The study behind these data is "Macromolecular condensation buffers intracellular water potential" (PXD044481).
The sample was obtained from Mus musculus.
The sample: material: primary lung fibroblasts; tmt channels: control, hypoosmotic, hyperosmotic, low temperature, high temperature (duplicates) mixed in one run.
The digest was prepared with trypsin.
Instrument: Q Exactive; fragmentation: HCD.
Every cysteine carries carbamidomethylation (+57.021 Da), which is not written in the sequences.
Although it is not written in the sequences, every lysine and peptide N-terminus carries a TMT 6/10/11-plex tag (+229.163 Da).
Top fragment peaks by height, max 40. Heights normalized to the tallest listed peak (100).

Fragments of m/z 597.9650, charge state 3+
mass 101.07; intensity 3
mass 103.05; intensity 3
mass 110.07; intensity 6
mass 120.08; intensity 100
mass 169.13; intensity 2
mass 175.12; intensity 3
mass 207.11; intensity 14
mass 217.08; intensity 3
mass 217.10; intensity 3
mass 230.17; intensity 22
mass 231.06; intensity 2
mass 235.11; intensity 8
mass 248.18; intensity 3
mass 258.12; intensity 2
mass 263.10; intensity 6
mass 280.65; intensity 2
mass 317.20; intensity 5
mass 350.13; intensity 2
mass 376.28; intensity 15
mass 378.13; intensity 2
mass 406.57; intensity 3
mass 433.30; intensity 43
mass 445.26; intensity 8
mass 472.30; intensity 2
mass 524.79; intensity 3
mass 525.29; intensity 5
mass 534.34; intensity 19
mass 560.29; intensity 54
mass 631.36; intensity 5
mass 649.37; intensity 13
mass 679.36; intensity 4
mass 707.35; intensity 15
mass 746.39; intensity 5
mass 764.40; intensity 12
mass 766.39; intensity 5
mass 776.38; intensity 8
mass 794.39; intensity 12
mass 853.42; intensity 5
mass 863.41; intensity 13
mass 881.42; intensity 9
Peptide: SQDFSSFDDTGK [firm, 99%]
Mods: only the fixed ones; Theoretical neutral mass: 1790.8729 Da; Error: +0.2 ppm; Intensity explained: 92%; Bonds covered: 11 of 11; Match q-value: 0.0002; Source protein: Protein NEDD1 (Nedd1, P33215); Protein positions: 392-403; Organism: Mus musculus; Observed mass: 1790.873 Da
Peak labels: 101.07 [immonium Q], 120.08 [immonium F], 207.11 [FS-CO internal], 217.08 [DT internal], 217.10 [FS-H2O internal], 230.17 [intact tag], 231.06 [DD internal], 235.11 [FS internal], 263.10 [DF internal], 317.20 [b1], 350.13 [DFS internal], 376.28 [y1], 378.13 [FDD internal], 433.30 [y2], 445.26 [b2], 534.34 [y3], 560.29 [b3], 631.36 [y4-H2O], 649.37 [y4], 679.36 [a4], 707.35 [b4], 746.39 [y5-H2O], 764.40 [y5], 766.39 [a5], 776.38 [b5-H2O], 794.39 [b5], 853.42 [a6], 863.41 [b6-H2O], 881.42 [b6]